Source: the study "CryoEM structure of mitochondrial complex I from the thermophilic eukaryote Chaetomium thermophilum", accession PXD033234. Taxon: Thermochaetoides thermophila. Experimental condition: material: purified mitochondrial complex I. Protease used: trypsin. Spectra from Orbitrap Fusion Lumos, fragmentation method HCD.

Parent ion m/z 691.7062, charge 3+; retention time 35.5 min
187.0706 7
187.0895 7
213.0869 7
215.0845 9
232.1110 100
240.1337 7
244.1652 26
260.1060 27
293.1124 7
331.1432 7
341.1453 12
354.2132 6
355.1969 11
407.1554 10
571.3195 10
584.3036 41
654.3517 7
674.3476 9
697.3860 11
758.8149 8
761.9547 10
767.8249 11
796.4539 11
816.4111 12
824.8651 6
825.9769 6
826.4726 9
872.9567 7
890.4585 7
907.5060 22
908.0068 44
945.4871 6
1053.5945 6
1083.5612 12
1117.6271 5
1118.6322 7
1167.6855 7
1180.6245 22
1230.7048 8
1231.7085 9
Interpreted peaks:
* 244.1652 = y2 +PK
* 584.3036 = y5 +PDQ
* 697.3860 = y6 +I
* 796.4539 = y7 +V
* 1053.5945 = y9 +EK
* 825.9769 = y14++
* 907.5060 = y15++ +Y
* 260.1060 = b2 +C[+57.0215]V
* 354.2132 = y3-H2O
* 355.1969 = y3-NH3
* 232.1110 = a2
* 213.0869 = internal PD
* 293.1124 = internal YE
* 341.1453 = internal PDQ
* 407.1554 = internal YEN
* 826.4726 = y14++ iso1
* 908.0068 = y15++ iso1
Rank 1: C[+57.0215]VYENLKLEKVIPDQPK - 0.90
Calculated monoisotopic mass: 2072.0976 Da | Cleavages seen: 7 of 16 | Source protein: NADH-ubiquinone oxidoreductase (CTHT_0010950, G0S0R3) | Taxon: Chaetomium thermophilum | Observed mass: 2072.097 Da | Residues the ladder does not order: C1-V2, E4-L8, E9-K10, P13-Q15, P16-K17